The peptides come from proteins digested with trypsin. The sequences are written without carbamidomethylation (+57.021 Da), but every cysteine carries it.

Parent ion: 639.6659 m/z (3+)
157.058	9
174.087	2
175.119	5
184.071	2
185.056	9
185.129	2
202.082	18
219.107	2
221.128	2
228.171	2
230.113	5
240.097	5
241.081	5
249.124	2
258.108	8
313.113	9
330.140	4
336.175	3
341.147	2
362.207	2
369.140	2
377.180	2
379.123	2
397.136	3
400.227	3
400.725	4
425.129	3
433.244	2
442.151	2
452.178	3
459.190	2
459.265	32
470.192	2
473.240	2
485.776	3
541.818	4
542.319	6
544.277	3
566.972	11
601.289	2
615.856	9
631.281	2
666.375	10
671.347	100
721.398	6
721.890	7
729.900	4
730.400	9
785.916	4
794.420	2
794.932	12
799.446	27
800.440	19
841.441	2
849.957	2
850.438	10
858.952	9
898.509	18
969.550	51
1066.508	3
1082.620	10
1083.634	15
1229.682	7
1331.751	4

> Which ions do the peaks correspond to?
a2	174.087
y1	175.119
b2-H2O	184.071
b2-NH3	185.056
internal IA	185.129
b2	202.082
internal TF-CO	221.128
internal VK	228.171
internal QT	230.113
internal QE-H2O	240.097
internal TF	249.124
internal QE	258.108
b3-NH3	313.113
b3	330.140
y6^2+	336.175
internal TFI	362.207
internal QTF	377.180
y7^2+	400.227
internal TFIA	433.244
b4-NH3	442.151
b4	459.190
y4	459.265
y10^2+	541.818
y6	671.347
y13-NH3^2+	721.398
y13^2+	729.900
y14-NH3^2+	785.916
y14^2+	794.420
y7	799.446
y15-NH3^2+	849.957
y8	898.509
y9	969.550
y10	1082.620
y11	1229.682

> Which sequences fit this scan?
1) SNQEQTFIAVKPDGVQR 99%

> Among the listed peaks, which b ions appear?
b2, b3 and b4.